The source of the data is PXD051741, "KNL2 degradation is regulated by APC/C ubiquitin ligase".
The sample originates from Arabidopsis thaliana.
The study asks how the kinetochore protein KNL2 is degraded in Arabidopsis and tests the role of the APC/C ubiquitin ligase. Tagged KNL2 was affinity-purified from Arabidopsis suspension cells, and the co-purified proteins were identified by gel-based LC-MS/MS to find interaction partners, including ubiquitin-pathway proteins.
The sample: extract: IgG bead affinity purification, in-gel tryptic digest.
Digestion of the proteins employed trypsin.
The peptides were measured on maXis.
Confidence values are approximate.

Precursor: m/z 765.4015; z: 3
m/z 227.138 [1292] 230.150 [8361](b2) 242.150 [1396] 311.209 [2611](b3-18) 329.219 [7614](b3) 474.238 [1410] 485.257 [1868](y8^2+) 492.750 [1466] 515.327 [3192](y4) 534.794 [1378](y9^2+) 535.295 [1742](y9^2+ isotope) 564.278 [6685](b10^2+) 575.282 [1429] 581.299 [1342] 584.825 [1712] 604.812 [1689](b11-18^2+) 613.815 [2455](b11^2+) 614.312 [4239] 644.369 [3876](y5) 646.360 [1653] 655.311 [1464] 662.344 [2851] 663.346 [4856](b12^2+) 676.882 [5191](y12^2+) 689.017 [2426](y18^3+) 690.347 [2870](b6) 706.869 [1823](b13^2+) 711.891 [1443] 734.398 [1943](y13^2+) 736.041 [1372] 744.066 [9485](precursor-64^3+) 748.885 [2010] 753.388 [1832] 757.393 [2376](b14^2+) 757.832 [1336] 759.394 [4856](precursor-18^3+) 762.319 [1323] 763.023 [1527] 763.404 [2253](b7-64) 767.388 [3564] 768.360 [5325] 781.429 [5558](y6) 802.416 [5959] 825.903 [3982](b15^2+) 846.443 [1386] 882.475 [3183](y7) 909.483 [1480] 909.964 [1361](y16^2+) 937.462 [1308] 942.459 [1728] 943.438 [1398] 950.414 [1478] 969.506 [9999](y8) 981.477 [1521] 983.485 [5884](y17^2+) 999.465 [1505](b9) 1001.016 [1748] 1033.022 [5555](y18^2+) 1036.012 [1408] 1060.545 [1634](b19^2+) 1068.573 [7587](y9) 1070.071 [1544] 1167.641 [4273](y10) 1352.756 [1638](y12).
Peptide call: TKVM(+15.99)DVHDGKVVSTHEQVLR
Match probability: 0.99
Theoretical neutral mass: 2293.1849 Da
Matched intensity: 68%
Measured neutral mass: 2293.183 Da
Residues whose order the peaks leave open: T1-K2, D5-V6, Q17-L19